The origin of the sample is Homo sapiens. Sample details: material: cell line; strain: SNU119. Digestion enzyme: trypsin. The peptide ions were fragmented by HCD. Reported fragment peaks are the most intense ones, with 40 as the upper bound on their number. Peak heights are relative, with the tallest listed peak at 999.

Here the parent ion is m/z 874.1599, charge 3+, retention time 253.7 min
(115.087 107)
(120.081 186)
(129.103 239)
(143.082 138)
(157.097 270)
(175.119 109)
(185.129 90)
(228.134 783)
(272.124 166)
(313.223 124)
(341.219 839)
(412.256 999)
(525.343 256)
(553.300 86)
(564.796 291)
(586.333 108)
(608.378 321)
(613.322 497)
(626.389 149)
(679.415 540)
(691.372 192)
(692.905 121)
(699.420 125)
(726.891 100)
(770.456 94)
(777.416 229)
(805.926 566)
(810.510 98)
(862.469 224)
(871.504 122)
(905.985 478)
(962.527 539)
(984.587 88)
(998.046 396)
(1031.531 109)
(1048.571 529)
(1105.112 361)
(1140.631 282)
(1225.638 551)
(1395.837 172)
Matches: {"[+43.0058]-IALALTAISLGTARPPPSMSAAGLAAR": 0.99}
Modified residues: carbamylation on the N-terminus | Monoisotopic mass: 2619.4530 Da | Bond coverage: 17 of 26 | Organism: Homo sapiens | Measured neutral mass: 2619.458 Da
Peak labels: int AA-CO at 115.087, a1 at 129.103, int AA at 143.082, b1 at 157.097, y1 at 175.119, int AL at 185.129, b2 at 228.134, a3 at 313.223, b3 at 341.219, b4 at 412.256, b5 at 525.343, y12^2+ at 564.796, b6-H2O at 608.378, y13^2+ at 613.322, b6 at 626.389, b7-H2O at 679.415, y14^2+ at 691.372, y15^2+ at 726.891, y16^2+ at 777.416, y17^2+ at 805.926, b8 at 810.510, y18^2+ at 862.469, y19^2+ at 905.985, y20^2+ at 962.527, y21^2+ at 998.046, y11 at 1031.531, y22^2+ at 1048.571, y23^2+ at 1105.112, y24^2+ at 1140.631, y13 at 1225.638, b14 at 1395.837